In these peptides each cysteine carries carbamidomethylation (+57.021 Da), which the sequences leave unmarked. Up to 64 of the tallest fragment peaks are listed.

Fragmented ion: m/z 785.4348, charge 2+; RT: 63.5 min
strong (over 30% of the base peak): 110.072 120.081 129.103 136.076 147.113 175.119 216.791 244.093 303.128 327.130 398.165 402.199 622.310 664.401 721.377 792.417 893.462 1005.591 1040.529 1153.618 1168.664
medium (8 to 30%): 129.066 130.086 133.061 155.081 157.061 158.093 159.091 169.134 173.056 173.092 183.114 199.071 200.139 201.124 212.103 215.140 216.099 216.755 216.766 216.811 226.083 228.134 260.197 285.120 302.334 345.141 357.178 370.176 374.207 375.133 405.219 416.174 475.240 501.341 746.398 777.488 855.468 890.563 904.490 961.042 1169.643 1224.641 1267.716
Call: SSQVYDILYQILK
Reliability: 0.90
Lower-ranked matches: none found
Modifications: none | Formula: C73H116N16O22 | Calculated mass: 1568.8450 Da | Precursor error: +6.4 ppm | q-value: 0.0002 | Neutral mass: 1568.855 Da | Order taken from the database: S1-Q3, Q10-I11
Annotation:
  147.11 y1
  260.20 y2
  501.34 y4
  664.40 y5
  777.49 y6
  890.56 y7
  1005.59 y8
  1168.66 y9
  1267.72 y10
  303.13 b3
  402.20 b4
  129.10 y1-H2O
  130.09 y1-NH3
  157.06 b2-H2O
  285.12 b3-H2O
  136.08 immonium Y

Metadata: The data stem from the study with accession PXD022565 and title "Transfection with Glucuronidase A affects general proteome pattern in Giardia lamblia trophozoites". Sample from Giardia duodenalis assemblage B. Proteins were cut into peptides with trypsin. MS2 spectra: HCD, acquired on Q Exactive HF.